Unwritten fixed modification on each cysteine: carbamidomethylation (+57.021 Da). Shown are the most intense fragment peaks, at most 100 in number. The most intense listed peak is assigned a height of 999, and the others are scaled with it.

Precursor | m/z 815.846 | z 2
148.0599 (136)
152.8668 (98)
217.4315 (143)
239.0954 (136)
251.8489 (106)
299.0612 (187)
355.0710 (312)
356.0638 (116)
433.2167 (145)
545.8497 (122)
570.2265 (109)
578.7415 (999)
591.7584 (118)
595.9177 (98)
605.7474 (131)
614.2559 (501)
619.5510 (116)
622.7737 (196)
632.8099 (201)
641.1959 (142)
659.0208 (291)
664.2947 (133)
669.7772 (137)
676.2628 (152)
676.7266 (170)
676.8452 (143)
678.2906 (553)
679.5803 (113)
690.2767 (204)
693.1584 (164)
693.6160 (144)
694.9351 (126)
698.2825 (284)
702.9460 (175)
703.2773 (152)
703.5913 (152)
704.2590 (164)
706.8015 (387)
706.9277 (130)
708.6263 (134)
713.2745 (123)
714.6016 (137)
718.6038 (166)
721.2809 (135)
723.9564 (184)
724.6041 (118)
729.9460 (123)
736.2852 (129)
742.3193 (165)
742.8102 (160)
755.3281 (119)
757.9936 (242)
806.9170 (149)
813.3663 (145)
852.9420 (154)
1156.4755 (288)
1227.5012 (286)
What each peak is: 148.0599 y1 | 433.2167 b3 | 570.2265 b9-NH3^2 | 578.7415 b9^2 | 605.7474 b10-NH3^2 | 614.2559 b10^2 | 669.7772 b11-NH3^2 | 678.2906 b11^2 | 698.2825 b12-NH3^2 | 706.8015 b12^2 | 742.3193 b13^2 | 813.3663 b6 | 1156.4755 b9 | 1227.5012 b10
Candidates: {"RFEHQDNNDAQGAE": "99%"}
PTMs: none
Chemical formula: C65H95N23O27
Calculated monoisotopic mass: 1629.6768 Da
Bond coverage: 7 of 13
Protein: Polyribonucleotide nucleotidyltransferase (pnp, D8DXI4)
Species: Segatella baroniae
Order not shown by the fragments: R1-E3, H4-D6, N7-D9

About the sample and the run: The material is from Segatella baroniae B14. Sample details: strain: B14; material: cells; medium: M2-B. Cleaved with trypsin. Data were collected with HCD fragmentation on Q Exactive HF.